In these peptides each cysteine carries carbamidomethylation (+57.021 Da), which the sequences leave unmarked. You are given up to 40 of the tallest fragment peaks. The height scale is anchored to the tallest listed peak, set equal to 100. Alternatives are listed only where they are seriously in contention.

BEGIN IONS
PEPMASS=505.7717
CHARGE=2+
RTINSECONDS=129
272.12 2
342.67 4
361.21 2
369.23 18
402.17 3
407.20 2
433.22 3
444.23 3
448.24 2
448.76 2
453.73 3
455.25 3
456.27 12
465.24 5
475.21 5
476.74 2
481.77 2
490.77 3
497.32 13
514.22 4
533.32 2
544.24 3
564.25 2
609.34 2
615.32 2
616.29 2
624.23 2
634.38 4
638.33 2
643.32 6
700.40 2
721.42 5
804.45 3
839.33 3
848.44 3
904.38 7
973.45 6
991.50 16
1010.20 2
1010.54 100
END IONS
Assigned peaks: 369.23: y3 | 497.32: y4 | 634.38: y5 | 721.42: y6 | 361.21: y6^2 | 455.25: y8^2 | 514.22: b5 | 804.45: y7-H2O | 272.12: b3-H2O | 1010.54: precursor
Peptide: TSTSHKPPR, 99%
Mods: none | Calculated monoisotopic mass: 1009.5305 Da | Explained intensity: 58% | Backbone bonds with an ion: 5 of 8 | Taxon: Mus musculus | Neutral mass: 1009.529 Da

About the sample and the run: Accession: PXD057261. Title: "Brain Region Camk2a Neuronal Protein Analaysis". The biological material was derived from Mus musculus. Sample details: extract: BONCAT-labelled protein enrichment (DBCO beads). Digested with trypsin. Instrument for these spectra: timsTOF Pro.